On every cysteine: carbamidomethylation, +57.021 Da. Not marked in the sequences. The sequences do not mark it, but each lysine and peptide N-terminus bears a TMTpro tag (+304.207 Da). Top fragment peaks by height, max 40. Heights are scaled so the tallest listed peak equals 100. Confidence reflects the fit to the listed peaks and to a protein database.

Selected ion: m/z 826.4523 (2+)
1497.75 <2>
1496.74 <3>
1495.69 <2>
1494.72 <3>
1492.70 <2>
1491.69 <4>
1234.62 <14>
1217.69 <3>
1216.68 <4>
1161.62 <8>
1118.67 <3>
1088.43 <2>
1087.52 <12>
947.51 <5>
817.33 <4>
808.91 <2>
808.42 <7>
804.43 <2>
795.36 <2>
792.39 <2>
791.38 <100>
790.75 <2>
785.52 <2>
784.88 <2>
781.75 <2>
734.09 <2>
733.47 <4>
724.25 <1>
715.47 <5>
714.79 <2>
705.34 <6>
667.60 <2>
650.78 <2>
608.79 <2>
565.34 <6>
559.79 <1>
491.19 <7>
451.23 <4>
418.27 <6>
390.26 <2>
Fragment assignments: 491.19 is y5+ | 705.34 is y7+ | 1087.52 is y11+ | 1234.62 is y12+ | 418.27 is b1+ | 565.34 is b2+ | 733.47 is b4+ | 947.51 is b6+ | 1161.62 is b8+ | 451.23 is y9-H2O++ | 1216.68 is y12-H2O+ | 608.79 is y12-H2O++ | 715.47 is b4-H2O+ | 390.26 is a1+ | 804.43 is a5+ | 817.33 is precursor-H2O++ | 1088.43 is y11+ 13C | 1217.69 is y12-H2O+ 13C
Sequence: IFPAVDVDASGTR (fairly high, 90%)
Formula: C67[13C]7H119N17[15N]2O23; Matched intensity: 39%; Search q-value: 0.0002; Residues the ladder does not order: P3-A4, V5-D6, V7-D8, A9-R13

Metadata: The biological source of the sample is Streptomyces formicae. Recorded for this sample: material: whole-cell biomass; medium: SFM agar; time: 5 days growth. Protease used: trypsin. The measurements used Orbitrap Eclipse as the mass spectrometer and CID for fragmentation. MS2 resolution: low (0.5 m/z tolerance).